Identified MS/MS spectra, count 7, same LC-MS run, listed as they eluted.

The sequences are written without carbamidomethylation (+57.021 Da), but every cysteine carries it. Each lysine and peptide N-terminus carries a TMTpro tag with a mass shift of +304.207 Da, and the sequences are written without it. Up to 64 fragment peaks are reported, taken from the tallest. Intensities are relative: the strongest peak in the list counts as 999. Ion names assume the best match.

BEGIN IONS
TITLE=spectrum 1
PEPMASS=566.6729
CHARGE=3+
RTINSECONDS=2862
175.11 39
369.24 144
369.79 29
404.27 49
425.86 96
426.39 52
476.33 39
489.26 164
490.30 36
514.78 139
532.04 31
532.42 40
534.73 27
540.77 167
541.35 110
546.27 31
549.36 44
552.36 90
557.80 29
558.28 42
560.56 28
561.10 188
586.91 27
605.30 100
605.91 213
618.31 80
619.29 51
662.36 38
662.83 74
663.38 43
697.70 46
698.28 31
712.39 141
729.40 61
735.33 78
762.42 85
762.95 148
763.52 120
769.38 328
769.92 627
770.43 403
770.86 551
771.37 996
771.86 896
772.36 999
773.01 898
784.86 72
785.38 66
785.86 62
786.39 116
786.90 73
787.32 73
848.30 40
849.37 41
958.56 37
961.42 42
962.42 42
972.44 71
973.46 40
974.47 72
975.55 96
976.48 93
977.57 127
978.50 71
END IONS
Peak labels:
175.11  y1
489.26  y5
618.31  y6
848.30  y8
961.42  y9
369.24  b1++
425.86  b2++
540.77  b4++
605.30  b5++
662.36  b7++
712.39  b8++
762.42  b9++
561.10  precursor-H2O+++
490.30  y5 iso1
Putative peptide: KLTEEGGVTR
Reliability: 90%
Other possibilities: none

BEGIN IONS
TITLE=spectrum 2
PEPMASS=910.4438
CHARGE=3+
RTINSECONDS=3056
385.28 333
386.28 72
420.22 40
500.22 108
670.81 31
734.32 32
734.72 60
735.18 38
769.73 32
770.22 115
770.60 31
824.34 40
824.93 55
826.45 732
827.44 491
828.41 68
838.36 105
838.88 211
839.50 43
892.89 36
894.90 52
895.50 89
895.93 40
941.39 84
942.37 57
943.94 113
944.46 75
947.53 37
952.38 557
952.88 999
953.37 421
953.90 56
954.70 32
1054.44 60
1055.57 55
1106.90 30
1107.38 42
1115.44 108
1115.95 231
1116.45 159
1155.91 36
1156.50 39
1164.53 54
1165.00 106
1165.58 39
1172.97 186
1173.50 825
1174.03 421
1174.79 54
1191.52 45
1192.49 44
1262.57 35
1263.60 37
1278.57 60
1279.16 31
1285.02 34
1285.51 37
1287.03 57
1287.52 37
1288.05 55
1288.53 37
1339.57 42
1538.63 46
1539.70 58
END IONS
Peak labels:
385.28  y3
500.22  y4
826.45  y7
941.39  y8
1054.44  y9
1191.52  y10
1262.57  y11
420.22  b1
947.53  b5
1339.57  b8
734.32  b9++
1538.63  b10
770.22  b10++
838.88  b11++
894.90  b12++
952.88  b13++
1115.95  b16++
1173.50  b17++
1165.00  b17-NH3++
943.94  b13-NH3++ or b13-H2O++
386.28  y3 iso1
827.44  y7 iso1
942.37  y8 iso1
Putative peptide: DRNEQTQYQAHLDPNDDPLR
Reliability: 99%
Other possibilities: none

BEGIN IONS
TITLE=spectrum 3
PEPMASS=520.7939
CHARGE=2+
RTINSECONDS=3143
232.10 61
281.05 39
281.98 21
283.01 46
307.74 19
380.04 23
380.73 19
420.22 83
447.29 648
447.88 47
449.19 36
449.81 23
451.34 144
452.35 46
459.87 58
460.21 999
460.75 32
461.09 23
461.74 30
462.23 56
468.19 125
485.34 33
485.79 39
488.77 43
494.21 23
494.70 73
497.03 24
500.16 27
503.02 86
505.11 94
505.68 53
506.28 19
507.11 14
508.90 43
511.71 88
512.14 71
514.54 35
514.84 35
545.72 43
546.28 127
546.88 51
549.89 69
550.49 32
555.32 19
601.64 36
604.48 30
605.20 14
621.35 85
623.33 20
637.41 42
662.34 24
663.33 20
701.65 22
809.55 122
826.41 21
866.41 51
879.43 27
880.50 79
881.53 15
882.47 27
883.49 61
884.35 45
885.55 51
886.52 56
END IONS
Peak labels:
232.10  y2
447.29  b2
809.55  b6
866.41  b7
511.71  precursor-H2O++
Putative peptide: AAYGAAGR
Reliability: 90%
Other possibilities: none

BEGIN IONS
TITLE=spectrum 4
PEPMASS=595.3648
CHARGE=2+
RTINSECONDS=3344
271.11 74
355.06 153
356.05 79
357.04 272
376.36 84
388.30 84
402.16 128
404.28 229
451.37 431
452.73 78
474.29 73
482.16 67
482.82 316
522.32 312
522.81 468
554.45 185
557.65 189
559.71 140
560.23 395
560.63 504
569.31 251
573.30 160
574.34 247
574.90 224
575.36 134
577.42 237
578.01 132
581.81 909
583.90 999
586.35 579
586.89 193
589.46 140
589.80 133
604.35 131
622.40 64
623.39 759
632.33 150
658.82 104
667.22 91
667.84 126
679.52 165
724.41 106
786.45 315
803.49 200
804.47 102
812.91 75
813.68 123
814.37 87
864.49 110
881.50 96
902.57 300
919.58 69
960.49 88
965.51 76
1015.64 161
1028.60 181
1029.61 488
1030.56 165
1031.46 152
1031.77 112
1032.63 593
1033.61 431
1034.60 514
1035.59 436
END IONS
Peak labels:
786.45  y7
404.28  b1
604.35  b3
803.49  b5
902.57  b6
1015.64  b7
271.11  y2-NH3
569.31  y5-NH3
376.36  a1
804.47  b5 iso1
Putative peptide: VAEQAVLR
Reliability: 90%
Other possibilities: none

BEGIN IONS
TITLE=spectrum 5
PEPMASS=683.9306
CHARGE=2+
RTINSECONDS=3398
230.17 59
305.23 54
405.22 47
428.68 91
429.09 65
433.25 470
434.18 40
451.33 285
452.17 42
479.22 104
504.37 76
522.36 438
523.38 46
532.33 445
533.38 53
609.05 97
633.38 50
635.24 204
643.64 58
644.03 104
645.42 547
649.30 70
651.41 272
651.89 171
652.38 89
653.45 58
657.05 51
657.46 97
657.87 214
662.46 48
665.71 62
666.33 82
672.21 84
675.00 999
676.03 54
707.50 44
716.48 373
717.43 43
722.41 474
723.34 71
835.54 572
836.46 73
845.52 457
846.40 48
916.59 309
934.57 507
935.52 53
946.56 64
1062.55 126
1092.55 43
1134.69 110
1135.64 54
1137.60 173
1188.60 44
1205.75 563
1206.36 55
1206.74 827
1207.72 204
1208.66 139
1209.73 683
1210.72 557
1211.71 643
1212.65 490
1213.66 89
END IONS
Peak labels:
451.33  y1
522.36  y2
651.41  y3
722.41  y4
835.54  y5
934.57  y6
433.25  b1
532.33  b2
645.42  b3
716.48  b4
845.52  b5
916.59  b6
633.38  y3-H2O
405.22  a1
675.00  precursor-H2O++
434.18  b1 iso1
452.17  y1 iso1
523.38  y2 iso1
533.38  b2 iso1
717.43  b4 iso1
723.34  y4 iso1
836.46  y5 iso1
846.40  b5 iso1
935.52  y6 iso1
Putative peptide: QVLAEAK
Reliability: 99%
Other possibilities: none

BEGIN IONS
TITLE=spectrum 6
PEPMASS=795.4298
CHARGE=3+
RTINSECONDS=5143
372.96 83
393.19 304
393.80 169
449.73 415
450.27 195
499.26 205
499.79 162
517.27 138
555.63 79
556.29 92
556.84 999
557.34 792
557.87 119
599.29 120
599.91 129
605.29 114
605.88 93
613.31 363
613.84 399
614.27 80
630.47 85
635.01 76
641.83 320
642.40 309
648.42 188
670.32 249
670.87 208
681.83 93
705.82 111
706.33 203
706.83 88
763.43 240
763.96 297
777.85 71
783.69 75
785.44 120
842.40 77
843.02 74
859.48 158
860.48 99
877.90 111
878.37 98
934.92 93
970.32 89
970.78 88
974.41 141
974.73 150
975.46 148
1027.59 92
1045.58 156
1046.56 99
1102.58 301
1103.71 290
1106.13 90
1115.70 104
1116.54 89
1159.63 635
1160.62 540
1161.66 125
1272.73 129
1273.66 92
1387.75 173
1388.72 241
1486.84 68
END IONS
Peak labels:
517.27  y5
630.47  y6
859.48  y9
1045.58  y11
1102.58  y12
1159.63  y13
1272.73  y14
1387.75  y15
1486.84  y16
648.42  b3
785.44  b4
393.19  b4++
449.73  b5++
556.84  b7++
613.31  b8++
641.83  b9++
670.32  b10++
706.33  b11++
763.43  b12++
877.90  b15++
934.92  b16++
970.32  b17++
1027.59  y11-H2O
499.26  b6++ or y5-H2O
860.48  y9 iso1
1046.56  y11 iso1
1160.62  y13 iso1
1273.66  y14 iso1
Putative peptide: DVEHLVDIGGADGTAIASLAR
Reliability: 99%
Other possibilities: none

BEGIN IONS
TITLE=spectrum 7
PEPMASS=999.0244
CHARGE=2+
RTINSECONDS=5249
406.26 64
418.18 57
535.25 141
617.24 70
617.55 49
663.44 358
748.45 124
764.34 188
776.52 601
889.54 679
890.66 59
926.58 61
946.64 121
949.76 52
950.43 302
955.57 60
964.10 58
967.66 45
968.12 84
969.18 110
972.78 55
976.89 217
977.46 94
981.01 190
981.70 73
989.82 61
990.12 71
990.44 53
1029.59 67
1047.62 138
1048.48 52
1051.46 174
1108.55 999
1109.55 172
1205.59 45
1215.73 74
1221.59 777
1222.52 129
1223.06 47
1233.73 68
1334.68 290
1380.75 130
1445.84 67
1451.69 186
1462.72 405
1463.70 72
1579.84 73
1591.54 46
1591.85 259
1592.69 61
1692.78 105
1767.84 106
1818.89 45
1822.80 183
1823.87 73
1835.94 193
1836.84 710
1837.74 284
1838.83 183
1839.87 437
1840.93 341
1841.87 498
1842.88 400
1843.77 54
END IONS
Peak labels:
418.18  y4
617.24  y6
764.34  y7
950.43  y8
1051.46  y9
1108.55  y10
1221.59  y11
1334.68  y12
1462.72  y13
1591.85  y14
406.26  b1
535.25  b2
663.44  b3
776.52  b4
889.54  b5
946.64  b6
1047.62  b7
1233.73  b8
1380.75  b9
1451.69  b10
1579.84  b11
1822.80  b14
1445.84  y13-NH3
1029.59  b7-H2O
1215.73  b8-H2O
748.45  a4
1205.59  a8
990.12  precursor-H2O++
890.66  b5 iso1
1048.48  b7 iso1
1109.55  y10 iso1
1222.52  y11 iso1
1463.70  y13 iso1
1592.69  y14 iso1
1823.87  b14 iso1
Putative peptide: TEQIIGTWFAQGGER
Reliability: 99%
Other possibilities: none

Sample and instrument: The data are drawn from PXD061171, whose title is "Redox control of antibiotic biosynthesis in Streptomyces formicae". Source species: Streptomyces formicae. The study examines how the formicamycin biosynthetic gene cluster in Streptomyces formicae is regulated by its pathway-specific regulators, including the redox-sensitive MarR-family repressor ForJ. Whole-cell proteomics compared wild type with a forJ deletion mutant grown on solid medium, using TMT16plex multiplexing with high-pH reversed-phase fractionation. The sample: material: whole-cell biomass; medium: SFM agar; time: 5 days growth. Digestion was done with trypsin. Instrument = Orbitrap Eclipse; fragmentation = CID. Expect fragment mass errors of up to 0.5 m/z.